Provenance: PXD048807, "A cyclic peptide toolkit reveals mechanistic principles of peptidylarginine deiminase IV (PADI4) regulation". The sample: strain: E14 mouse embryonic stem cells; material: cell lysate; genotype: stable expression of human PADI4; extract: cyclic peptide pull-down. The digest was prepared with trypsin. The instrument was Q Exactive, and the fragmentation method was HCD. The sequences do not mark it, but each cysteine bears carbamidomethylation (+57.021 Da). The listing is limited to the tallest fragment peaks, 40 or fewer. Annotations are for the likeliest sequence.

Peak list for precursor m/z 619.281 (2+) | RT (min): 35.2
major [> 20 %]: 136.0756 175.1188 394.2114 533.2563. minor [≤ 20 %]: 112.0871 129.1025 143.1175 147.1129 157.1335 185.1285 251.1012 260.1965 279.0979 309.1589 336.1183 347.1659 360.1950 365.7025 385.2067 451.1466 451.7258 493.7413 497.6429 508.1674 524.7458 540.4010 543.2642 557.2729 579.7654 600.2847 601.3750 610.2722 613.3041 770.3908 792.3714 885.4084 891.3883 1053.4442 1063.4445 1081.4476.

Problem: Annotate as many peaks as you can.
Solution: y1 +R 175.12, y3 +GD 347.17, y6^2 +GGR 309.16, y7^2 +I 365.70, y8^2 +G 394.21, y9^2 +D 451.73, y10^2 +Y 533.26, b3 +GDY 336.12, b4 +D 451.15, b5 +G 508.17, b9 891.39, b11 +GD 1063.44, y5-NH3 543.26, y6-NH3 600.28, y8-NH3 770.39, y8-H2O^2 385.21, y9-NH3 885.41, y10-NH3^2 524.75, precursor-H2O^2 610.27, int DY-CO 251.10, int DY 279.10, immonium R-NH3 112.09, immonium Y 136.08

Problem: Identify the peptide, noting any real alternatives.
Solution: GDYDGIGGRGDR
Probability correct: 0.99

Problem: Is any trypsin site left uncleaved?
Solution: The chain stayed uncut after R9, which makes 1.

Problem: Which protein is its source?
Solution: ATP-dependent RNA helicase DDX3X (Ddx3x, Q62167), residues 102 to 113.